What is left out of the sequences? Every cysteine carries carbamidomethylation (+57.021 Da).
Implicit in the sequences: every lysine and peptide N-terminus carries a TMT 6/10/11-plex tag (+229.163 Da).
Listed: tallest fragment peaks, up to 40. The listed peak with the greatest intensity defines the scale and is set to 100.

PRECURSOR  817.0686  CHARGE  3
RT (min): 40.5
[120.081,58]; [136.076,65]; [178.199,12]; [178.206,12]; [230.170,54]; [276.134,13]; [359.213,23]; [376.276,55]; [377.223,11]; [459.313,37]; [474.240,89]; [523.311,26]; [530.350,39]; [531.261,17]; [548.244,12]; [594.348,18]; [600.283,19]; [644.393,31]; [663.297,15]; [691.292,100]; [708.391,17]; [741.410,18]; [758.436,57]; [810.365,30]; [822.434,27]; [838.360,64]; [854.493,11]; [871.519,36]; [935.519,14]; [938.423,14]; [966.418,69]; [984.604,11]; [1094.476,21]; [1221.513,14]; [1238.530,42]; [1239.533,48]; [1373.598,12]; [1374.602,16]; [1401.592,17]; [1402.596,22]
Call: EN[Deamidated]GCFQQSGYLLNNAM[Oxidation]K
Estimated probability: 99%
Other contenders: none close
Elemental formula: C99[13C]8H167N25[15N]2O34S2; Monoisotopic mass: 2448.1819 Da; Share of listed intensity explained: 92%; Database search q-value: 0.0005; Protein: Pregnancy zone protein (Pzp, Q61838); Stretches of unproven order: S8-G9
Interpreted peaks: 120.081 [F immonium]; 136.076 [Y immonium]; 230.170 [tag ion]; 276.134 [internal FQ]; 359.213 [b1]; 376.276 [y1]; 459.313 [y2-CH4SO]; 474.240 [b2]; 523.311 [y2]; 530.350 [y3-CH4SO]; 531.261 [b3]; 594.348 [y3]; 644.393 [y4-CH4SO]; 663.297 [a4]; 691.292 [b4]; 708.391 [y4]; 758.436 [y5-CH4SO]; 810.365 [a5]; 822.434 [y5]; 838.360 [b5]; 871.519 [y6-CH4SO]; 935.519 [y6]; 938.423 [a6]; 966.418 [b6]; 984.604 [y7-CH4SO]; 1094.476 [b7]; 1221.513 [b9-NH3]; 1238.530 [b9]; 1239.533 [b9 iso1]; 1373.598 [a10]; 1374.602 [a10 iso1]; 1401.592 [b10]; 1402.596 [b10 iso1]

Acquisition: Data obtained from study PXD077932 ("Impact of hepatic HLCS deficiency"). The analysed material came from Mus musculus. Peptides were produced with trypsin as the protease. Setup: Orbitrap Fusion Lumos, HCD.